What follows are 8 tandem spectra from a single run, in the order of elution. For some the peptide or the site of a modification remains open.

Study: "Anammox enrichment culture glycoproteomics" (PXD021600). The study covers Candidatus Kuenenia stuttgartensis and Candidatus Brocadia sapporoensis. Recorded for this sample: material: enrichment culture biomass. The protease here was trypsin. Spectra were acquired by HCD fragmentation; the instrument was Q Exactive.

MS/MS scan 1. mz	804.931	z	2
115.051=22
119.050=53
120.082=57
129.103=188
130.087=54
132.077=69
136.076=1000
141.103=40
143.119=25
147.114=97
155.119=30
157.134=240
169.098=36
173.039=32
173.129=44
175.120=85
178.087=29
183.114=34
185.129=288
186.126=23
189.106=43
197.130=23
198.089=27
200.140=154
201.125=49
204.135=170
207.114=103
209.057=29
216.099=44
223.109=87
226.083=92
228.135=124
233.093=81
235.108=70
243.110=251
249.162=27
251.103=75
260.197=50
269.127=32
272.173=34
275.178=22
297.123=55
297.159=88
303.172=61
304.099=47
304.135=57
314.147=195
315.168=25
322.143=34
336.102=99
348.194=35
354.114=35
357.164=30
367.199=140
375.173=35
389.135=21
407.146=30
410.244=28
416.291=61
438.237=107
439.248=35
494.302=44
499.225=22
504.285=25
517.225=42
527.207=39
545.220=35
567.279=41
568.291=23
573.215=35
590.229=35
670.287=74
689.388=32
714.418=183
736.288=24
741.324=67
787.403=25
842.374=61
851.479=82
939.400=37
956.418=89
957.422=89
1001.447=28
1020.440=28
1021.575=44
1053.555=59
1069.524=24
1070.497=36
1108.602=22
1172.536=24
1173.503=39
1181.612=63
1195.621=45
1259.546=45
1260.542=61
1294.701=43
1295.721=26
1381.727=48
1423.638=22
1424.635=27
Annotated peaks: 175.120 y1, 504.285 y4, 714.418 y6, 851.479 y7, 1053.555 y8, 1181.612 y9, 1294.701 y10, 1381.727 y11, 228.135 b2, 315.168 b3, 297.159 b3-H2O, 410.244 b4-H2O, 200.140 a2
Putative peptide: NISIQW[Oxidation]HPLSLER
Confidence in the match: tentative

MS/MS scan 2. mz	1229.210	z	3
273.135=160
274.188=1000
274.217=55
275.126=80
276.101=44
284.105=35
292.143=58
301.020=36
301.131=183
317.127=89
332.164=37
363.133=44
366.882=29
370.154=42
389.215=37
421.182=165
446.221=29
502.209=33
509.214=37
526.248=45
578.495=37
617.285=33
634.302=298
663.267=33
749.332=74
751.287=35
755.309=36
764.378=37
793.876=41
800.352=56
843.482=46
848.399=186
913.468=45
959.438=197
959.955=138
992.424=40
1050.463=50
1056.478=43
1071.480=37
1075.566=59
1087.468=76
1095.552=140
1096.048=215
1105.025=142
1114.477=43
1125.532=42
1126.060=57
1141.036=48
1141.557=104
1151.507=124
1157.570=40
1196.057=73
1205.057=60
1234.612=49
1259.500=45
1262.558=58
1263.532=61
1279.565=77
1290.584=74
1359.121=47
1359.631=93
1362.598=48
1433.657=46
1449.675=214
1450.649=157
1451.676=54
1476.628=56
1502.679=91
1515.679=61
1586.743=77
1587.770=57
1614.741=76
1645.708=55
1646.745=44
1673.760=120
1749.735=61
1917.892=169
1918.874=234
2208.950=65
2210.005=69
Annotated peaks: 274.188 y2, 389.215 y3, 634.302 y5, 749.332 y6, 848.399 y7, 1050.463 y9, 1151.507 y10, 1279.565 y11, 1449.675 y13, 1586.743 y14, 793.876 y14++, 1673.760 y15, 1917.892 y17, 959.438 y17++, 1056.478 y19++, 1105.025 y20++, 1290.584 y24++, 1359.121 y25++, 301.131 b2, 502.209 b4, 1476.628 b12, 617.285 y5-NH3, 1262.558 y11-NH3, 1196.057 y22-NH3++, 284.105 b2-NH3, 370.154 b3-H2O, 1259.500 b10-H2O, 1749.735 b15-H2O, 273.135 a2, 292.143 int(PGH), 332.164 int(PFS), 526.248 int(PFSHG), 1359.631 y25++ M+1
Putative peptide: NWSNYTW[Oxidation]HGDQAPGHPFSHGLQTSDVDMNDVR via the M+1 peak
Confidence in the match: tentative

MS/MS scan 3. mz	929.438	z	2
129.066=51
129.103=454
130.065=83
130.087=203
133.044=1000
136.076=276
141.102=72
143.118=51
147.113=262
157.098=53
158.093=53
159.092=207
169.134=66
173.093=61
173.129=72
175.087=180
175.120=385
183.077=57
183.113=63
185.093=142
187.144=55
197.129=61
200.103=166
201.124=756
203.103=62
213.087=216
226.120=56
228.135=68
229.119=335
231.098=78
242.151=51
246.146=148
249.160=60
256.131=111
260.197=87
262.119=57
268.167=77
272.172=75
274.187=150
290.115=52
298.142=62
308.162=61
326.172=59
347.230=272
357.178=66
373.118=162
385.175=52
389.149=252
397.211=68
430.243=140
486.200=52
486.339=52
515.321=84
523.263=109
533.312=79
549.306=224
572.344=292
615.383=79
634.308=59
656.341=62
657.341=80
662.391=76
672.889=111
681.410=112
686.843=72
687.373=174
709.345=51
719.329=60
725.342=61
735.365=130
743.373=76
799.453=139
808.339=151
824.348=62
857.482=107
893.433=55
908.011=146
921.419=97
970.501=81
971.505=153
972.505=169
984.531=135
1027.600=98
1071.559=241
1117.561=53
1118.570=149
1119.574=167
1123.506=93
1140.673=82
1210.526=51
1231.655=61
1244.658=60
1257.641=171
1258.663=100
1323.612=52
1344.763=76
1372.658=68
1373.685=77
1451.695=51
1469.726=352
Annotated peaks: 147.113 y1, 260.197 y2, 347.230 y3, 549.306 y4, 662.391 y5, 799.453 y6, 984.531 y8, 1071.559 y9, 1257.641 y10, 1372.658 y11, 686.843 y11++, 1469.726 y12, 735.365 y12++, 229.119 b2, 389.149 b3, 486.200 b4, 129.103 y1-H2O, 130.087 y1-NH3, 1451.695 y12-H2O, 201.124 a2, 373.118 int(C[Carbamidomethyl]PD), 133.044 imm. C(cam), 159.092 imm. W
Putative peptide: DLC[Carbamidomethyl]PDWSGQHIW[Oxidation]SLK
Confidence in the match: fair

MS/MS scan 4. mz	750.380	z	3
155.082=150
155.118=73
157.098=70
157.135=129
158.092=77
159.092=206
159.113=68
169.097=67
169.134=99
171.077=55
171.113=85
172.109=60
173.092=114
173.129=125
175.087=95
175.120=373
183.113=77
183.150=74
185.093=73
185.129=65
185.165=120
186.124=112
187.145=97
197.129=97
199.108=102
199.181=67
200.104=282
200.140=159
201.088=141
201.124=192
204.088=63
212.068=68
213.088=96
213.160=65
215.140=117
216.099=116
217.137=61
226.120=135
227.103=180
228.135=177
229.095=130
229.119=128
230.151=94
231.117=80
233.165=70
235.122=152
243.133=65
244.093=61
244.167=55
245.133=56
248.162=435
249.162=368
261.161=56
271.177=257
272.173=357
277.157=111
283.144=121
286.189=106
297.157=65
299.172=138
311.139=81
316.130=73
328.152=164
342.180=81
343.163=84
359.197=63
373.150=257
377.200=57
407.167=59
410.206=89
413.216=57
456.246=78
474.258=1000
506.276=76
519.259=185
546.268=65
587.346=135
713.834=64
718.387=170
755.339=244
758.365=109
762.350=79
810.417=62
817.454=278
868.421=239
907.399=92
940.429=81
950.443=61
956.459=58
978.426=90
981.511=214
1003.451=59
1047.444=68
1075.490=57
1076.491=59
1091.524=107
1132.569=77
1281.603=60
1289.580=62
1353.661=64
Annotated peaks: 248.162 y2, 377.200 y3, 474.258 y4, 587.346 y5, 718.387 y6, 817.454 y7, 868.421 y15++, 200.104 b3, 299.172 b4, 413.216 b5, 907.399 b9, 978.426 b10, 1091.524 b11, 230.151 y2-H2O, 359.197 y3-H2O, 456.246 y4-H2O, 229.119 y4-NH3++, 172.109 a3, 271.177 a4, 228.135 int(AGV), 328.152 int(PET), 342.180 int(LNN)
Putative peptide: AAGVNTDQQALNNIVMLPETK and a sodium ion in place of a proton (+21.982 Da), position not fixed by the fragments
Confidence in the match: good

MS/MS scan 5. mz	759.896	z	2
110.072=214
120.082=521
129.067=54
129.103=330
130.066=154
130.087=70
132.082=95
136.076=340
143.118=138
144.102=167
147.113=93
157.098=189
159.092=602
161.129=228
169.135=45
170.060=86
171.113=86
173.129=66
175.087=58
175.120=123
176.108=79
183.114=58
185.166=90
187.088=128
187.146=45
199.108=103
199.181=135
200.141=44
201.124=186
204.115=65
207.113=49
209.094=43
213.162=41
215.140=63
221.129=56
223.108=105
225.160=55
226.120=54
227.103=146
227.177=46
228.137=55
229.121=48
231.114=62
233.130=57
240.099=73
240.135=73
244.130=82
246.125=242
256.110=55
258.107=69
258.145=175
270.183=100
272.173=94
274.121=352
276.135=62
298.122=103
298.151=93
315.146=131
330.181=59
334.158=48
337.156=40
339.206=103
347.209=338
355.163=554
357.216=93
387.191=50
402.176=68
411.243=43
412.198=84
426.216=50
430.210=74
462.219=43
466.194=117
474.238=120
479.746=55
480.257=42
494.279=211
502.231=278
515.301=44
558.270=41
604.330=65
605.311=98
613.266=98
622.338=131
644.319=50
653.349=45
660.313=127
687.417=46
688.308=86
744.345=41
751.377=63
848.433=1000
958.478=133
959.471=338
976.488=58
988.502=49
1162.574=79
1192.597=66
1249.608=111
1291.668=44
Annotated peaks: -
Putative peptide: no peptide assigned

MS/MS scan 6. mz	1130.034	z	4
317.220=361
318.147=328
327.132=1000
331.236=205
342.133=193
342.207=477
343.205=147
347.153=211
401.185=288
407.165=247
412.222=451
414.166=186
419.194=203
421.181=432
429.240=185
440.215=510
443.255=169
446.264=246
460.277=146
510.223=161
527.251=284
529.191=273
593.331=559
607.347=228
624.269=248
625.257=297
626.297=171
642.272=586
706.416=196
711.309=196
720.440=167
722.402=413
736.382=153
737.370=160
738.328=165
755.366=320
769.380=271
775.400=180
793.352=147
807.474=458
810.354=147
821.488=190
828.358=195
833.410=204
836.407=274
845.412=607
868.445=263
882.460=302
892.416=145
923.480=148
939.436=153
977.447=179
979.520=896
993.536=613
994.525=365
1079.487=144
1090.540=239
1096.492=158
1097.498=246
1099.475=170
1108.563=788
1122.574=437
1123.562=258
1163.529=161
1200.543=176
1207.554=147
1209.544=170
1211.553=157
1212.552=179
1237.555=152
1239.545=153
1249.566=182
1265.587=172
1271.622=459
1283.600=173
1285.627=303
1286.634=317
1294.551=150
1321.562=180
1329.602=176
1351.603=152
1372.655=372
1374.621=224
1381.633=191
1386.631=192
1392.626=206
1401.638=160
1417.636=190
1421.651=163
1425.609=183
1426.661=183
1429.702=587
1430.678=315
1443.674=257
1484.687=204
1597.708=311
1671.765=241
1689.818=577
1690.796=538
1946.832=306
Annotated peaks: -
Putative peptide: unassigned

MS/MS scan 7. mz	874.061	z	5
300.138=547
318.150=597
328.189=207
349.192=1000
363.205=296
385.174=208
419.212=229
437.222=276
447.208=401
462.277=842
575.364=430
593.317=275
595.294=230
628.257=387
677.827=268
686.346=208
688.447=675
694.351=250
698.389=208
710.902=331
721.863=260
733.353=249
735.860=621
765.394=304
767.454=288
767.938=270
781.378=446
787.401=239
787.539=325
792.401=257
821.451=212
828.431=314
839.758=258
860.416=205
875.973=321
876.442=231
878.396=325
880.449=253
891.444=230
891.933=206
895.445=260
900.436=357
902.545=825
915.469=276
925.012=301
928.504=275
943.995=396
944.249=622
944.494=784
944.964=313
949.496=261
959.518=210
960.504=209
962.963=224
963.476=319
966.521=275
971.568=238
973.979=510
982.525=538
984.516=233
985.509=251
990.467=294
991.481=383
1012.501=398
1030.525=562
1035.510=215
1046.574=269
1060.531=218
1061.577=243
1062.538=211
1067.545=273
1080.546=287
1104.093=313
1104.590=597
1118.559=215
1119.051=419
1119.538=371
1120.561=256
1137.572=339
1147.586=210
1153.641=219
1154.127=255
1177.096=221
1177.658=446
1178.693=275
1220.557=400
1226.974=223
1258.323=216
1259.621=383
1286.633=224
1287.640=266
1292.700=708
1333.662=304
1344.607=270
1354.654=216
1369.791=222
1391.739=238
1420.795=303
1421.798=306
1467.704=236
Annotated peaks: 349.192 y3, 462.277 y4, 575.364 y5, 688.447 y6, 902.545 y8, 1177.658 y10, 1292.700 y11, 1420.795 y12, 710.902 y12++, 767.454 y13++, 925.012 y16++, 982.525 y17++, 1046.574 y18++, 1104.093 y19++, 1153.641 y20++, 1391.739 y24++, 1258.323 y33+++, 318.150 b3, 593.317 b5, 876.442 b8, 1220.557 b11, 1333.662 b12, 735.860 b13++, 792.401 b14++, 900.436 b16++, 973.979 b17++, 1030.525 b18++, 1137.572 b20++, 839.758 b22+++, 300.138 b3-H2O, 447.208 b4-H2O, 891.444 b16-H2O++, 891.933 b16-NH3++, 328.189 int(LVD), 363.205 int(SFK), 385.174 int(PGET), 628.257 int(PGETQD), 1104.590 y19++ M+1, 1421.798 y12 M+1
Putative peptide: VMSFKPGETQDLHISEFLVDKDVSEIKDFQDVLIIAMK via the M+1 peak
Confidence in the match: firm
Modifications: none
Monoisotopic mass: 4364.2324 Da

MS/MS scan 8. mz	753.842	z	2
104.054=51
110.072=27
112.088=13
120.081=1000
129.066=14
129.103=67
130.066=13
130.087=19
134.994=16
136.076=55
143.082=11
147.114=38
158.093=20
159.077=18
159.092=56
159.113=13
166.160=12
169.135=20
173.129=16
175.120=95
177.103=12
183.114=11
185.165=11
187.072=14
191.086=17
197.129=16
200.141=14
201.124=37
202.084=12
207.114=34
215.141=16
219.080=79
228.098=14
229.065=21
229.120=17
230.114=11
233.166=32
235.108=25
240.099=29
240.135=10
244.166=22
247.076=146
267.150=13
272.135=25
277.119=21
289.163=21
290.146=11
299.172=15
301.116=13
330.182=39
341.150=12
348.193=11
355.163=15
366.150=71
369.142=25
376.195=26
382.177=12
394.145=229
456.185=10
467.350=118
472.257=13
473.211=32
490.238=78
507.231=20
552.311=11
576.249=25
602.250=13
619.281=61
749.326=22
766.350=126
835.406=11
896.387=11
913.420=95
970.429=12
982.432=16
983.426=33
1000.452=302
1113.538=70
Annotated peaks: 175.120 y1, 289.163 y2, 376.195 y3, 490.238 y4, 619.281 y5, 766.350 y6, 913.420 y7, 1000.452 y8, 1113.538 y9, 247.076 b2, 394.145 b3, 507.231 b4, 158.093 y1-NH3, 272.135 y2-NH3, 473.211 y4-NH3, 602.250 y5-NH3, 749.326 y6-NH3, 896.387 y7-NH3, 982.432 y8-H2O, 983.426 y8-NH3, 229.065 b2-H2O, 576.249 b5-H2O, 219.080 a2, 366.150 a3, 173.129 int(IS-CO), 183.114 int(IS-H2O), 201.124 int(IS), 202.084 int(NS), 207.114 int(SF-CO), 235.108 int(SF), 277.119 int(FE), 330.182 int(FIS-H2O), 348.193 int(FIS), 382.177 int(SFF), 104.054 imm. M, 112.088 imm. R-NH3, 120.081 imm. F
Putative peptide: [Formyl]-SMFISFFENSNR
Confidence in the match: good
Alternatives: S[Formyl]MFISFFENSNR - speculative
Too few site-determining ions to place the modification firmly.
Modifications: formylation on the N-terminus
Monoisotopic mass: 1505.6609 Da